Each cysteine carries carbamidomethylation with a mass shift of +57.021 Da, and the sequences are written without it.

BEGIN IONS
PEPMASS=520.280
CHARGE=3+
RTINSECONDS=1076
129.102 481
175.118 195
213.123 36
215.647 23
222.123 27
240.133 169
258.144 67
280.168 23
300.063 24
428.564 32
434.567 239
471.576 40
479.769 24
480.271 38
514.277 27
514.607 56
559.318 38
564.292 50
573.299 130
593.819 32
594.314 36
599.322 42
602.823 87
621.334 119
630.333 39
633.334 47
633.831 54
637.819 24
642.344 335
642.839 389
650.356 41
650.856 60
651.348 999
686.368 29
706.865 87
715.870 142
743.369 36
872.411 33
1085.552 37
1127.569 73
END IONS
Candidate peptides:
#1 KEPSTVSRDEVRR	99%
Calculated mass: 1557.8223 Da | Share of listed intensity explained: 65% | Cleavages seen: 7 of 12 | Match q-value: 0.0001 | Stretches of unproven order: S4-V6, S7-D9, V11-R12
Annotation: 651.348 -> y11(2+); 642.839 -> y11-NH3(2+); 642.344 -> b6; 434.567 -> y11(3+); 175.118 -> y1; 240.133 -> b2-H2O; 715.870 -> y12(2+); 706.865 -> y12-H2O(2+); 602.823 -> y10(2+); 258.144 -> b2; 514.607 -> p-NH3(3+); 594.314 -> y10-NH3(2+); 593.819 -> y10-H2O(2+); 514.277 -> p-H2O(3+); 280.168 -> y4(2+); 215.647 -> y3(2+)

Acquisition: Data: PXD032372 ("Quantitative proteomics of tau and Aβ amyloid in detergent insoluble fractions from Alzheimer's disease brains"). Sample species: Homo sapiens. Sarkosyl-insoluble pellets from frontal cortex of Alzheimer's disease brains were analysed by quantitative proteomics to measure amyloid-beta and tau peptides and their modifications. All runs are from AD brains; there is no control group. Recorded for this sample: material: frontal cortex; clinical group: Alzheimer's disease. Enzymatic digestion was performed using Lys-N. Instrument and fragmentation method: Orbitrap Eclipse, HCD.